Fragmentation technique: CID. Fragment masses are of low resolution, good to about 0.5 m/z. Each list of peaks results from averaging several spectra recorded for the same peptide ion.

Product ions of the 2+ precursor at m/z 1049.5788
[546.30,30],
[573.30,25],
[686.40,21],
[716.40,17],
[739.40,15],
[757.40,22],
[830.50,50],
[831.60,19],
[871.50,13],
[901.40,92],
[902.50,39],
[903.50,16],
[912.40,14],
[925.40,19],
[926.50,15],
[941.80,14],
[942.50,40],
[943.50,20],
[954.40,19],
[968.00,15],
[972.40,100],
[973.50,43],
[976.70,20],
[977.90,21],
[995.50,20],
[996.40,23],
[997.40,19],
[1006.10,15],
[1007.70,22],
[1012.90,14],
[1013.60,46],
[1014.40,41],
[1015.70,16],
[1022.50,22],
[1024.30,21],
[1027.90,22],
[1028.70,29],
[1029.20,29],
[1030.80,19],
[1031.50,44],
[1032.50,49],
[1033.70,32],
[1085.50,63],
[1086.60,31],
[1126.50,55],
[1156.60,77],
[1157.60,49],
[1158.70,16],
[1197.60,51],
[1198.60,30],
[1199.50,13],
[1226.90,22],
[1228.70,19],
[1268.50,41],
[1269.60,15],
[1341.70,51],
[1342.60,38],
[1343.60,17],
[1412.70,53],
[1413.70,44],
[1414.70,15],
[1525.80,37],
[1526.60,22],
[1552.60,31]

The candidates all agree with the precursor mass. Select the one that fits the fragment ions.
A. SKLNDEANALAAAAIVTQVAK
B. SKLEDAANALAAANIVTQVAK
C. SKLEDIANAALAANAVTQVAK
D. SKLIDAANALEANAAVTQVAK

Answer C: SKLEDIANAALAANAVTQVAK. Number of matched b and y ions: 9 for A, 14 for B, 23 for C and 11 for D.

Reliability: 0.99
Explained peaks: y5 546.30 | b5 573.30 | b6 686.40 | y7 716.40 | b7-H2O 739.40 | b7 757.40 | y8 830.50 | y8 isotope 831.60 | b8 871.50 | y9 901.40 | y9 isotope 902.50 | b9-NH3 925.40 | b9-NH3 isotope 926.50 | b9 942.50 | b9 isotope 943.50 | y10 972.40 | y10 isotope 973.50 | b20(2+) 976.70 | b10-H2O 995.50 | b10-NH3 996.40 | y20(2+) 1006.10 | b10 1013.60 | y11 1085.50 | y11 isotope 1086.60 | b11 1126.50 | y12 1156.60 | y12 isotope 1157.60 | b12 1197.60 | b12 isotope 1198.60 | b13 1268.50 | b13 isotope 1269.60 | y14 1341.70 | y14 isotope 1342.60 | y15 1412.70 | y15 isotope 1413.70 | y16 1525.80